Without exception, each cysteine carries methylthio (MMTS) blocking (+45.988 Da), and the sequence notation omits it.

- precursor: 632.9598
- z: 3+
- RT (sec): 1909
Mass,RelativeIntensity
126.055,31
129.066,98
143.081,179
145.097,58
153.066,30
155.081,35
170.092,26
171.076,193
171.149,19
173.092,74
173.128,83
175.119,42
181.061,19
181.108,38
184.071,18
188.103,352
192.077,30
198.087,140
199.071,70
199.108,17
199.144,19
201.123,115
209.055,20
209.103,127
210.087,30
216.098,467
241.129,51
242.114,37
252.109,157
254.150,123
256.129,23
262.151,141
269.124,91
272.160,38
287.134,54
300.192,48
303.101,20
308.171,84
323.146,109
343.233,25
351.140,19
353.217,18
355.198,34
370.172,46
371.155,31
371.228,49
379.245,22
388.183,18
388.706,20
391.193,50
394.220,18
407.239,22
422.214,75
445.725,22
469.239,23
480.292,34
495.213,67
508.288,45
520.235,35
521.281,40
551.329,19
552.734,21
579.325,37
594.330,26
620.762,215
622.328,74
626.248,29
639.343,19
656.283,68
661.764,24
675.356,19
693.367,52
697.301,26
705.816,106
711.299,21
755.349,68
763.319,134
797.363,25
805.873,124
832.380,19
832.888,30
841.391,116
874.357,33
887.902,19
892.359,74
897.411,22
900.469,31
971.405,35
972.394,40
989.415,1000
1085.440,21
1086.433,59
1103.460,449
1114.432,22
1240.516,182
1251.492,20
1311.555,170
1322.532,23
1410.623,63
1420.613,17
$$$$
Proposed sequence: NTATVVAHNPEENEESR
Est. probability: 99%
PTMs: none; Formula: C76H121N25O32; Calculated monoisotopic mass: 1895.8609 Da; Bond coverage: 14 of 16; Organism: Marchantia polymorpha; Cleavage: one end was not made by the enzyme; Order not shown by the fragments: N1-T2, E12-N13
Matched peaks:
- 989.415: y8
- 216.098: b2
- 1103.460: y9
- 188.103: a2
- 620.762: y10²⁺
- 1240.516: y10
- 1311.555: y11
- 252.109: y4-NH3²⁺
- 262.151: y2
- 198.087: b2-H2O
- 763.319: y6
- 209.103: AH internal
- 805.873: y14²⁺
- 254.150: ATV-H2O internal
- 841.391: y15²⁺
- 201.123: TV internal
- 323.146: AHN internal
- 705.816: y12²⁺
- 269.124: b3-H2O
- 308.171: VAH internal
- 173.128: TV-CO internal
- 422.214: VAHN internal
- 892.359: y7
- 173.092: TA internal
- 199.071: b2-NH3
- 656.283: y11²⁺
- 755.349: y13²⁺
- 495.213: y8²⁺
- 1410.623: y12
- 1086.433: y9-NH3
- 145.097: TA-CO internal
- 287.134: b3
- 391.193: y3
- 371.228: ATVV internal
- 300.192: TVV internal
- 370.172: b4-H2O
- 175.119: y1
- 972.394: y8-NH3
- 181.108: AH-CO internal
- 272.160: ATV internal
- 520.235: y4
- 155.081: TA-H2O internal
- 971.405: y8-H2O
- 874.357: y7-H2O
- 371.155: b4-NH3
- 832.888: y15-H2O²⁺ iso1
- 697.301: y12-NH3²⁺
- 797.363: y14-NH3²⁺
- 469.239: b5-H2O
- 407.239: VVAH internal
- 445.725: b9-H2O²⁺
- 1085.440: y9-H2O
- 388.706: b8-H2O²⁺
- 199.144: VV internal
- 639.343: b7-H2O
- 171.149: VV-CO internal
- 832.380: y15-H2O²⁺
- 388.183: b4

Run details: The sample was sourced from Marchantia polymorpha. The enzyme used for digestion was trypsin. Fragmentation: HCD; instrument: Orbitrap Exploris 480.